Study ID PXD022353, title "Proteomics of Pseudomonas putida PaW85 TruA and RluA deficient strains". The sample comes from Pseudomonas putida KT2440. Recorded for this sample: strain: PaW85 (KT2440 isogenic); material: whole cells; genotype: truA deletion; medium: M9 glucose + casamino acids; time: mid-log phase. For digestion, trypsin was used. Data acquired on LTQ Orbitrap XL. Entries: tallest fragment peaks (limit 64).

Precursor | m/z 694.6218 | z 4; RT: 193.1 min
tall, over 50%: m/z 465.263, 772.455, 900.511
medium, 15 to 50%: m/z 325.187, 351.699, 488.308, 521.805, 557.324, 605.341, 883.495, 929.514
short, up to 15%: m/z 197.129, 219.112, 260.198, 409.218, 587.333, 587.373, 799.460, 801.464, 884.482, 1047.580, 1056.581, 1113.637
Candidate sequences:
  LGHTPVPVQLAIGSEDNFQGQVDLIK (prob. 99%)
Mods: none
Elemental formula: C124H199N33O39
Calculated monoisotopic mass: 2774.4603 Da
Precursor mass error: -0.8 ppm
Share of listed intensity explained: 94%
Backbone bonds with an ion: 13 of 25
Species: Pseudomonas putida
Neutral mass: 2774.458 Da
Marked peaks: {"197.129": "internal-PV", "260.198": "y2", "325.187": "internal-PVQ", "351.699": "b7++", "409.218": "b4", "465.263": "b9++", "488.308": "y4", "521.805": "b10++", "557.324": "b11++", "587.333": "b6-H2O", "587.373": "y5", "605.341": "b6", "772.455": "y7", "801.464": "b8", "883.495": "y8-NH3", "900.511": "y8", "929.514": "b9", "1047.580": "y9", "1113.637": "b11"}